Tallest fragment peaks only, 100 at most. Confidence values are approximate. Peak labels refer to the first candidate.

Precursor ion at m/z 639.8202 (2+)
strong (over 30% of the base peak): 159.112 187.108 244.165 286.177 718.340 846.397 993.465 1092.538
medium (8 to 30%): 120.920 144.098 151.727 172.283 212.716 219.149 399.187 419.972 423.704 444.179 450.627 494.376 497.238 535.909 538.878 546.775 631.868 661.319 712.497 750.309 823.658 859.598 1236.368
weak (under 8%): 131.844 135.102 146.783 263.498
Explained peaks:
y2 244.165
y6 661.319
y7 718.340
y8 846.397
y8^2 423.704
y9 993.465
y9^2 497.238
y10 1092.538
y10^2 546.775
b2 187.108
b3 286.177
a2 159.112
Top hit: SVVFQGSQSDPK (0.99)
Formula: C55H87N15O20 | Mass error: +0.5 ppm | Matched intensity: 71% | Bonds covered: 6 of 11 | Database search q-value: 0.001 | Protein: Carnitine O-acetyltransferase, mitochondrial (CAT2, P32796) | Position in protein: 277-288 | Protein's organism: Saccharomyces cerevisiae | Measured neutral mass: 1277.626 Da | Cleavage: one end was not made by the enzyme

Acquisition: Sample species: Saccharomyces cerevisiae. Conditions of this sample: material: mitochondria (mitoplasts); genotype: wild type; extract: anti-succinyllysine enrichment. Digestion protease: trypsin. Run on LTQ Orbitrap Elite, fragmented with HCD.